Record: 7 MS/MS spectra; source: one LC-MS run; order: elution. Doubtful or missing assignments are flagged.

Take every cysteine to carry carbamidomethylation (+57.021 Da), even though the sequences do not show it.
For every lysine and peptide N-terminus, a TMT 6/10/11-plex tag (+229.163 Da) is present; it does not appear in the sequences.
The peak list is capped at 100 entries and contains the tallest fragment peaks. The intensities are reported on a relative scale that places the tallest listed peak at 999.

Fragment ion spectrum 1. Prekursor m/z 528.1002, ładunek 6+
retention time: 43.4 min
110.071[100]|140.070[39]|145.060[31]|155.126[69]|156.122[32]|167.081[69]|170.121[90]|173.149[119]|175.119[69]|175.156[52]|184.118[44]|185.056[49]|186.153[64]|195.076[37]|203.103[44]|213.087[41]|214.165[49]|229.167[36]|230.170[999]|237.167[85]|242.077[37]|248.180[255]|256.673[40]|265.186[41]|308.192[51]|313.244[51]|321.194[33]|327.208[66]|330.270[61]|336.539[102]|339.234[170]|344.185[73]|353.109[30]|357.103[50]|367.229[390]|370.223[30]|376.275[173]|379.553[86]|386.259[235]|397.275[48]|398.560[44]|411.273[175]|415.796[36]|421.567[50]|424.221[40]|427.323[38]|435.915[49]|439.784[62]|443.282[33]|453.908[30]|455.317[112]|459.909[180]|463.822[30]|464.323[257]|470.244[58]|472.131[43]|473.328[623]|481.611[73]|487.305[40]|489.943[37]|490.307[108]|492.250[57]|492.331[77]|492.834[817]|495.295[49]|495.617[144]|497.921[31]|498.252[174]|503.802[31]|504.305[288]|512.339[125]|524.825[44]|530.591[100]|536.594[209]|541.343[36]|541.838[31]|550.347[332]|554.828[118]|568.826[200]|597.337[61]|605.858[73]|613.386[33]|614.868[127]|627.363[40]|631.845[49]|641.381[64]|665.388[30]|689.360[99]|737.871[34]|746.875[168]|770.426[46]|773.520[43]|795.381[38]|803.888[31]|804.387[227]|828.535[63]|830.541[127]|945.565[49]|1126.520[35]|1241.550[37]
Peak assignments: 376.28 y1+, 473.33 y2+, 237.17 y2++, 415.80 y3++, 464.32 y4++, 492.83 y5++, 367.23 b1+, 184.12 b1++, 411.27 b3++, 439.78 b4++, 504.31 b5++, 336.54 b5+++, 568.83 b6++, 379.55 b6+++, 597.34 b7++, 398.56 b7+++, 455.32 y2-H2O+, 541.34 y6-NH3++, 605.86 y7-NH3++, 495.30 b5-H2O++, 631.85 b8-H3PO4++, 689.36 b9-H3PO4++, 746.88 b10-H3PO4++, 804.39 b11-H3PO4++, 339.23 a1+, 512.34 int. PKG, 641.38 int. PKGE, 770.43 int. PKGEE, 110.07 imm(H), 230.17 whole tag
Candidate: HPKGEEGS(+79.97)DDDETENGPKPK at M+1
Posterior probability: 0.95
Modified residues: phosphorylation on S8 | Molecular formula: C120[13C]16H217N30[15N]4O49P | Calculated monoisotopic mass: 3161.5689 Da | Observed mass: 3162.558 Da (M+1 peak)

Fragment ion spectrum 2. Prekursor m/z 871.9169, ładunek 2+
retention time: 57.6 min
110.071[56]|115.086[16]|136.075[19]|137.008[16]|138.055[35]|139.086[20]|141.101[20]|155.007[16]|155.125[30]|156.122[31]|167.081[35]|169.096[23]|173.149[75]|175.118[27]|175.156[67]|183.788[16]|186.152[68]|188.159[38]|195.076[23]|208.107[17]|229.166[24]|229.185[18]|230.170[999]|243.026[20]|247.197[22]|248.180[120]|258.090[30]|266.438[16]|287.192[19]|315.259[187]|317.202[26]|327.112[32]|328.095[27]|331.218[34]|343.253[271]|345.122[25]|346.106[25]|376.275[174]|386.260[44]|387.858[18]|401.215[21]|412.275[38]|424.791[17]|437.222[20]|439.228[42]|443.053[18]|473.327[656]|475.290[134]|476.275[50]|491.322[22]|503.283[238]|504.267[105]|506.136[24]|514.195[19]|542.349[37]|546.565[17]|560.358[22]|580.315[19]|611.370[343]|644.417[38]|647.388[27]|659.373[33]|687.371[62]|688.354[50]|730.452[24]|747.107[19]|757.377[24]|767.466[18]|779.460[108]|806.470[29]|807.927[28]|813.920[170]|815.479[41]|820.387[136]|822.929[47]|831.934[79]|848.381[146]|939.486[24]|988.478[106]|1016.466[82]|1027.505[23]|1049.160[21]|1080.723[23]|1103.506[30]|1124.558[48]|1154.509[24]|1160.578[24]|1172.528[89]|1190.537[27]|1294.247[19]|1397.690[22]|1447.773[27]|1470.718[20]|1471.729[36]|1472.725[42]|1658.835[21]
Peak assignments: 376.28 y1+, 473.33 y2+, 560.36 y3+, 647.39 y4+, 815.48 y6+, 343.25 b1+, 503.28 b2+, 542.35 y3-H2O+, 315.26 a1+, 475.29 a2+, 230.17 whole tag
Candidate: LCPS(+79.97)CPASSPK at M+1
Posterior probability: 0.80
Observed mass: 1741.819 Da (M+1 peak)

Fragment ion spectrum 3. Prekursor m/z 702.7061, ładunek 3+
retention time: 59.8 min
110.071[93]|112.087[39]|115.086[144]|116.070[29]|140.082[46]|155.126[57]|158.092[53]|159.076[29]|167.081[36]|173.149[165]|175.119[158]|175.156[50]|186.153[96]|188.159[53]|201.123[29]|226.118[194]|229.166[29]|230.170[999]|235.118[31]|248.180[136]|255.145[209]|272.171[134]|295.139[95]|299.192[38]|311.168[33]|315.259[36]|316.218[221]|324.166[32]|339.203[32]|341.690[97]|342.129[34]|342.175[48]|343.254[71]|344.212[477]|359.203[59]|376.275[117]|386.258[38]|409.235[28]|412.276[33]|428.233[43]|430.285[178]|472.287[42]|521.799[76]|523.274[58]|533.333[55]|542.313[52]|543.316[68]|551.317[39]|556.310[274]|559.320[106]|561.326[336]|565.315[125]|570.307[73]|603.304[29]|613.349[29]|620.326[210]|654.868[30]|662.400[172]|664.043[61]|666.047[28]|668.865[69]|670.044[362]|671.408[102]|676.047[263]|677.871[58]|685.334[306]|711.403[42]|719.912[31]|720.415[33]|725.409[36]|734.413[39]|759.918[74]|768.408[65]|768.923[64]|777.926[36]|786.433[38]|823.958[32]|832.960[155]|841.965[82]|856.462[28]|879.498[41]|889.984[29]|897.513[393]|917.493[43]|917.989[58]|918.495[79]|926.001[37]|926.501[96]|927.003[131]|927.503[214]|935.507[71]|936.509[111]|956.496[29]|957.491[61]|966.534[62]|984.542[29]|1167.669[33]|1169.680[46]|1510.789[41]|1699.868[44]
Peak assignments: 175.12 y1+, 272.17 y2+, 359.20 y3+, 472.29 y4+, 559.32 y5+, 897.51 y8+, 344.21 b1+, 570.31 b3+, 685.33 b4+, 521.80 b5++, 158.09 y1-NH3+, 255.15 y2-NH3+, 342.18 y3-NH3+, 879.50 y8-H2O+, 966.53 y9-H3PO4+, 662.40 y10-H3PO4++, 719.91 y11-H3PO4++, 832.96 y13-H3PO4++, 556.31 b6-H3PO4++, 668.87 b8-H3PO4++, 725.41 b9-H3PO4++, 768.92 b10-H3PO4++, 957.49 b13-H2O++, 316.22 a1+, 542.31 a3+, 670.04 precursor-H3PO4+++, 339.20 int. PQL, 342.13 int. PED, 112.09 imm(R-NH3), 230.17 whole tag, 720.42 y11-H3PO4++ 13C
Candidate: NPEDKS(+79.97)PQLSLSPR
Posterior probability: 0.99
Modified residues: phosphorylation on S6 | Molecular formula: C82[13C]8H151N22[15N]2O31P | Calculated monoisotopic mass: 2105.0924 Da | Observed mass: 2105.096 Da

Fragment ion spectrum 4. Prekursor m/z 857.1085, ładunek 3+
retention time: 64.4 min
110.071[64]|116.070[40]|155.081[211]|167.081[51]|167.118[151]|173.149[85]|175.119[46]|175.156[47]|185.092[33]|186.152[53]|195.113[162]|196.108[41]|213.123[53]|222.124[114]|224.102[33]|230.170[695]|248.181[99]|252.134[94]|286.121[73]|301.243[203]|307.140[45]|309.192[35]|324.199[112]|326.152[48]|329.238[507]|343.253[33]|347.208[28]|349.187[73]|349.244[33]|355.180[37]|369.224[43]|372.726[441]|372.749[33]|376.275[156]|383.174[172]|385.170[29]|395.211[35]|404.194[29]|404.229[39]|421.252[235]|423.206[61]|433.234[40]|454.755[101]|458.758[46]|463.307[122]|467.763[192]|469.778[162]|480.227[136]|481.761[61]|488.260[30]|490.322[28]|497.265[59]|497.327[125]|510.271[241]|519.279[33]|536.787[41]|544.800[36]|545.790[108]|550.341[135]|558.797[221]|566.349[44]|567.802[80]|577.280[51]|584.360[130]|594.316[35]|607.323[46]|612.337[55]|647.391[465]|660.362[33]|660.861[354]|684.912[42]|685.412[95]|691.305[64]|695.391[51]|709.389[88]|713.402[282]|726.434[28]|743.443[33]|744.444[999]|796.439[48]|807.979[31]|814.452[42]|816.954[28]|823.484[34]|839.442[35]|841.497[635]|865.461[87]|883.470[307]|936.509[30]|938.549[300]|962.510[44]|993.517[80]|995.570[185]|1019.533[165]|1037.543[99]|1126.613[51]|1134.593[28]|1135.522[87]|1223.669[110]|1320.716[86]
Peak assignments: 376.28 y1+, 463.31 y2+, 550.34 y3+, 647.39 y4+, 324.20 y4++, 744.44 y5+, 372.73 y5++, 841.50 y6+, 421.25 y6++, 938.55 y7+, 469.78 y7++, 995.57 y8+, 1126.61 y9+, 1223.67 y10+, 612.34 y10++, 1320.72 y11+, 660.86 y11++, 329.24 b1+, 497.33 b3+, 584.36 b4+, 713.40 b5+, 814.45 b6+, 1135.52 b9+, 726.43 y5-H2O+, 823.48 y6-H2O+, 566.35 b4-H2O+, 695.39 b5-H2O+, 796.44 b6-H2O+, 883.47 b7-H3PO4+, 1037.54 b9-H3PO4+, 301.24 a1+, 685.41 a5+, 155.08 int. PG, 167.08 int. PS-H2O, 167.12 int. PP-CO, 185.09 int. PS, 195.11 int. PP, 252.13 int. GPP, 286.12 int. PMG, 326.15 int. PPM, 349.19 int. GPPP, 383.17 int. PPMG, 385.17 int. PASE, 480.23 int. PPMGP, 577.28 int. PPMGPP, 230.17 whole tag
Candidate: VPASETS(+79.97)PGP(+15.99)PPMGPPPPSSK at M+1
Posterior probability: 0.65
Not ruled out: VPASETS(+79.97)PGPPPM(+15.99)GPPPPSSK at M+1 (prob. 0.20); VPASETS(+79.97)PGPP(+15.99)PMGPPPPSSK at M+1 (prob. 0.05); VPASETS(+79.97)P(+15.99)GPPPMGPPPPSSK at M+1 (prob. 0.05)
Too few site-determining ions to place the modification firmly.
Observed mass: 2568.304 Da (M+1 peak)

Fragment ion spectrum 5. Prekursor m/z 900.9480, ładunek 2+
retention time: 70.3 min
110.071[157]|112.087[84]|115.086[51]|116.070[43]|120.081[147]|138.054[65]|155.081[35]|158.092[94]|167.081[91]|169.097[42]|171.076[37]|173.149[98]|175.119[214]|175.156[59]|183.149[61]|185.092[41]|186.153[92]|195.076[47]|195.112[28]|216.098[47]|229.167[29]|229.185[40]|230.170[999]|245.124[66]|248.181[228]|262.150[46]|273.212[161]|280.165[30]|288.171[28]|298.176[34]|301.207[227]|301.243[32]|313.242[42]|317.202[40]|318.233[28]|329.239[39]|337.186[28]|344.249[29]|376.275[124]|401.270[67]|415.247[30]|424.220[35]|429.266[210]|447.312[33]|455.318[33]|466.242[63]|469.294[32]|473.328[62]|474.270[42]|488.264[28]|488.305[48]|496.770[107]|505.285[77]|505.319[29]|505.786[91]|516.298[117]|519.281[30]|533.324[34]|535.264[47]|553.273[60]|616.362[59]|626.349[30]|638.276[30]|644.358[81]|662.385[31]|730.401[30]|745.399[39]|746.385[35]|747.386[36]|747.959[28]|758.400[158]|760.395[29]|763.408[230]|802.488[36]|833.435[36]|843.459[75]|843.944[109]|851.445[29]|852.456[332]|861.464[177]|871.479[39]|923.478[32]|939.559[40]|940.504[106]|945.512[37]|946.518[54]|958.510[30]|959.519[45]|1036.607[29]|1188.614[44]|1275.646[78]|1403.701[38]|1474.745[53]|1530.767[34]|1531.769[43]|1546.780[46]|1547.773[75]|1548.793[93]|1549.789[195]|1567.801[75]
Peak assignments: 175.12 y1+, 262.15 y2+, 466.24 y4+, 553.27 y5+, 763.41 y7+, 301.21 b1+, 429.27 b2+, 516.30 b3+, 644.36 b4+, 758.40 b5+, 871.48 b6+, 158.09 y1-NH3+, 245.12 y2-NH3+, 535.26 y5-H2O+, 745.40 y7-H2O+, 746.39 y7-NH3+, 945.51 y9-H3PO4+, 626.35 b4-H2O+, 940.50 b7-H3PO4+, 273.21 a1+, 401.27 a2+, 488.31 a3+, 616.36 a4+, 730.40 a5+, 280.17 int. PLS-H2O, 298.18 int. PLS, 112.09 imm(R-NH3), 120.08 imm(F), 230.17 whole tag
Candidate: AQSQNLS(+79.97)PLSGFSR
Posterior probability: 0.99
Modified residues: phosphorylation on S7 | Molecular formula: C71[13C]4H123N21[15N]O27P | Calculated monoisotopic mass: 1799.8770 Da | Observed mass: 1799.881 Da | Peptide ends: one end was not made by the enzyme

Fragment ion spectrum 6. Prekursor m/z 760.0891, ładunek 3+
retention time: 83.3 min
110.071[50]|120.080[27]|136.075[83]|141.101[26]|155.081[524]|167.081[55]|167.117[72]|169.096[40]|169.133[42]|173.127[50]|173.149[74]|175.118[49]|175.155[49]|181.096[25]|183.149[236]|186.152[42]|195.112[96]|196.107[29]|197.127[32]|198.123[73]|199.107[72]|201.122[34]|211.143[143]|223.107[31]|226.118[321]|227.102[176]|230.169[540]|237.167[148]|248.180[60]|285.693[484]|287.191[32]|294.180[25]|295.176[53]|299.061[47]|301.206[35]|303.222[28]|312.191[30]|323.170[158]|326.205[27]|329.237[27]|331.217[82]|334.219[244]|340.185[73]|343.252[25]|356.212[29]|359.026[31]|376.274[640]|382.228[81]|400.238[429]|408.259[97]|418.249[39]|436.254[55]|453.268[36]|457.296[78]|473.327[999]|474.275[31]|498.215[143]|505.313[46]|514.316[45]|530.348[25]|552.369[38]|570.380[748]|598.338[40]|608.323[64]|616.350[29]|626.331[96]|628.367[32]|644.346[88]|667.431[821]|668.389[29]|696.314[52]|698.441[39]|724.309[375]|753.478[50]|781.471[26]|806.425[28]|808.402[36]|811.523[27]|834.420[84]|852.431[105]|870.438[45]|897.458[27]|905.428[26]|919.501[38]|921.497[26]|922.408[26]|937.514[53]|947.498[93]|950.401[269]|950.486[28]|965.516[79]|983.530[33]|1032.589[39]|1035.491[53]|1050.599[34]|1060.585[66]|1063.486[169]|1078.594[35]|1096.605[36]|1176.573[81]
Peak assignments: 376.27 y1+, 473.33 y2+, 237.17 y2++, 570.38 y3+, 285.69 y3++, 667.43 y4+, 334.22 y4++, 331.22 b1+, 498.22 b2+, 724.31 b4+, 950.40 b6+, 1063.49 b7+, 1176.57 b8+, 552.37 y3-H2O+, 400.24 b2-H3PO4+, 626.33 b4-H3PO4+, 852.43 b6-H3PO4+, 965.52 b7-H3PO4+, 1078.59 b8-H3PO4+, 303.22 a1+, 696.31 a4+, 922.41 a6+, 1035.49 a7+, 141.10 int. AP-CO, 155.08 int. PG, 167.12 int. PP-CO, 169.10 int. AP, 183.15 int. LP-CO, 195.11 int. PP, 199.11 int. PE-CO, 211.14 int. LP, 226.12 int. PGA, 227.10 int. PE, 323.17 int. PGAP, 340.19 int. PEL, 436.25 int. PGAPL, 453.27 int. PELL, 230.17 whole tag
Candidate: TS(+79.97)PEPELLPGAPLPPPK
Posterior probability: 0.99
Modified residues: phosphorylation on S2 | Molecular formula: C97[13C]8H171N20[15N]2O31P | Calculated monoisotopic mass: 2277.2427 Da | Observed mass: 2277.245 Da | Peptide ends: one end was not made by the enzyme

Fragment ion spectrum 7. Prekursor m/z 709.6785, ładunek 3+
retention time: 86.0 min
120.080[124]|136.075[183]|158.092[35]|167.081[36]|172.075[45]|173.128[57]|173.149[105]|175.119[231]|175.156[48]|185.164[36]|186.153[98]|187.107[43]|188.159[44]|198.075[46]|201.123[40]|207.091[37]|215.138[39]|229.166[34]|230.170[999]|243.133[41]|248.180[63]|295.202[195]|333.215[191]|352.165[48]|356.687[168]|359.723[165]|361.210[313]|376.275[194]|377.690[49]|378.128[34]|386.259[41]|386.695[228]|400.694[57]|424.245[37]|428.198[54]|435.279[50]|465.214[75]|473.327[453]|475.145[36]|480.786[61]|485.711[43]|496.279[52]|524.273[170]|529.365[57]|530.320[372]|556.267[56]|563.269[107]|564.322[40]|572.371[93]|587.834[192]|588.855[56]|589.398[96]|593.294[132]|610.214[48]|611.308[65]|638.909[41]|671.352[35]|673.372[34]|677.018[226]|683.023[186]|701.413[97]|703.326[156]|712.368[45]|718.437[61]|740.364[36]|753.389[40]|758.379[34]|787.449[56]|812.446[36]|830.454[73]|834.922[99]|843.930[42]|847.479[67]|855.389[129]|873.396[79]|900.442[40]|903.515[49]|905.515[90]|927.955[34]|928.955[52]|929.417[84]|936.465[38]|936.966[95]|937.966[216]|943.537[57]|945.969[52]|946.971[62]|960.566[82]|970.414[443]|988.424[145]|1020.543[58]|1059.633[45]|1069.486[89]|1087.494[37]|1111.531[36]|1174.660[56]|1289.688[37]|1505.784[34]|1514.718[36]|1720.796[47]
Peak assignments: 175.12 y1+, 589.40 y3+, 295.20 y3++, 718.44 y4+, 359.72 y4++, 847.48 y5+, 424.25 y5++, 960.57 y6+, 480.79 y6++, 1059.63 y7+, 530.32 y7++, 1174.66 y8+, 587.83 y8++, 1289.69 y9+, 361.21 b1+, 524.27 b2+, 158.09 y1-NH3+, 572.37 y3-NH3+, 701.41 y4-NH3+, 830.45 y5-NH3+, 943.54 y6-NH3+, 1505.78 y11-H3PO4+, 753.39 y11-H3PO4++, 834.92 y12-H3PO4++, 593.29 b3-H3PO4+, 740.36 b4-H3PO4+, 855.39 b5-H3PO4+, 970.41 b6-H3PO4+, 1069.49 b7-H3PO4+, 333.22 a1+, 496.28 a2+, 677.02 precursor-H3PO4+++, 215.14 int. LE-CO, 243.13 int. LE, 378.13 int. FDD, 673.37 int. EEGK, 120.08 imm(F), 136.08 imm(Y), 230.17 whole tag
Candidate: MYS(+79.97)FDDVLEEGKR
Posterior probability: 0.99
Modified residues: phosphorylation on S3 | Molecular formula: C85[13C]8H146N19[15N]2O31PS | Calculated monoisotopic mass: 2126.0161 Da | Observed mass: 2126.014 Da

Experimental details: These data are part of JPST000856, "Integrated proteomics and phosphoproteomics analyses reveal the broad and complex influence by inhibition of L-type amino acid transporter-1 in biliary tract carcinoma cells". The sample material stems from Homo sapiens. The sample: strain: HuCCT1; material: biliary tract cancer cells; extract: IMAC phosphopeptide enrichment. Digestion of the proteins employed trypsin. Instrument of acquisition: Q Exactive.